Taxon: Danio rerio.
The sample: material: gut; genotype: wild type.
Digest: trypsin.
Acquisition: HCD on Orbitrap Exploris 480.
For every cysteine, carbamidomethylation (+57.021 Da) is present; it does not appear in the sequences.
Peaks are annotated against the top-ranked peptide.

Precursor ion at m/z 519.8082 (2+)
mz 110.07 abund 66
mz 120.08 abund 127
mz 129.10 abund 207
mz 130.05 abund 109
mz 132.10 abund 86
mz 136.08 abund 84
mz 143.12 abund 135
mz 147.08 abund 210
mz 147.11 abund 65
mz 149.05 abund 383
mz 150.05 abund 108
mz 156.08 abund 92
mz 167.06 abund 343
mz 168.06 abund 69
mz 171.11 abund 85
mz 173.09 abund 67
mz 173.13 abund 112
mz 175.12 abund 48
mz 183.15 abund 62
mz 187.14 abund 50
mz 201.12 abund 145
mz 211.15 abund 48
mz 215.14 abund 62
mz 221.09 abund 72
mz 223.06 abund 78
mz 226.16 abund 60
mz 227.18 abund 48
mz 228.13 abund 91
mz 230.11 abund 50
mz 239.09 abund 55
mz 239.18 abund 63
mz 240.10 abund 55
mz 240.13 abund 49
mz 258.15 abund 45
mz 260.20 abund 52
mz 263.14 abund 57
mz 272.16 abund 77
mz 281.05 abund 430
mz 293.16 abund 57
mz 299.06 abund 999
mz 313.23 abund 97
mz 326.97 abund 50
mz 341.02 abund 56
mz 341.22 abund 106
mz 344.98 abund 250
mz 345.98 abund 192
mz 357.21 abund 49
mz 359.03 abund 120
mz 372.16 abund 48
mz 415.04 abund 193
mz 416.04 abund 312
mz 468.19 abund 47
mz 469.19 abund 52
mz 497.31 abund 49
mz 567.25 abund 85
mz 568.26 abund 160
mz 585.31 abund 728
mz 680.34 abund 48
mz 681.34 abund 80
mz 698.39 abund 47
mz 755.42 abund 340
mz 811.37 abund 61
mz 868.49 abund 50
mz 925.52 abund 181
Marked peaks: y1 175.12, y5 585.31, y5^2+ 293.16, y6 698.39, y7 755.42, y9 925.52, b2 171.11, b4 341.22, a2 143.12, a4 313.23, int. GIG 228.13
Likeliest peptide: IGIGLPQANR
Confidence: 99%
Modifications: none
Precursor mass error: +3.5 ppm
Intensity explained: 23%
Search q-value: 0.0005
Neutral mass: 1037.602 Da